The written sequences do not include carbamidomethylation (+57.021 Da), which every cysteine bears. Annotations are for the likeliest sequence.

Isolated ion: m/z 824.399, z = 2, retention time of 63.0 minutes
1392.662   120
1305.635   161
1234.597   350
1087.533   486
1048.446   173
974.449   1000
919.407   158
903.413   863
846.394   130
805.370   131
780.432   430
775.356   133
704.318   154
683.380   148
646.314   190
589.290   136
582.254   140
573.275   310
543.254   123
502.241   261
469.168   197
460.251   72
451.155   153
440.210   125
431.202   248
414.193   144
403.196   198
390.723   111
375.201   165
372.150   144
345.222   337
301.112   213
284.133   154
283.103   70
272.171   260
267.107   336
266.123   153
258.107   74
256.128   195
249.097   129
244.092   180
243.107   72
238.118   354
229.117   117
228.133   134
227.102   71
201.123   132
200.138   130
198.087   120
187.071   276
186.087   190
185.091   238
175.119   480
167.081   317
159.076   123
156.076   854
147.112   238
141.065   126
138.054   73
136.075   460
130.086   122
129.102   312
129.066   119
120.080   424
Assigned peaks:
y1 +R: 175.119
y3 +LG: 345.222
y4 +D: 460.251
y5 +E: 589.290
y6 +G: 646.314
y7 +E: 775.356
y8 +A: 846.394
y9 +G: 903.413
y10 +A: 974.449
y11 +L: 1087.533
y12 +F: 1234.597
y13 +A: 1305.635
y14 +S: 1392.662
b2 +AS: 159.076
b3 +P: 256.128
b5 +SA: 414.193
b2-H2O: 141.065
b3-H2O: 238.118
b6-H2O: 543.254
a3: 228.133
int. AG: 129.066
int. SP-H2O: 167.081
int. SP: 185.091
int. EG: 187.071
int. DL-CO: 201.123
int. DL: 229.117
int. GAE: 258.107
int. PSAF: 403.196
immonium F: 120.080
Shortlist: {"ASPSAFLAGAEGEDLGR": 0.99}
Formula: C70H110N20O26
Share of listed intensity explained: 51%
From protein: AP-5 complex subunit beta-1 (Ap5b1, Q3TAP4)
Protein positions: 18-34
Order not shown by the fragments: A1-S2, L15-G16

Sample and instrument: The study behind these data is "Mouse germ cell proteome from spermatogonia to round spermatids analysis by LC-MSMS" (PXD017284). The analysed material came from Mus musculus. For digestion, trypsin was used. Spectra were recorded on Q Exactive HF using HCD fragmentation.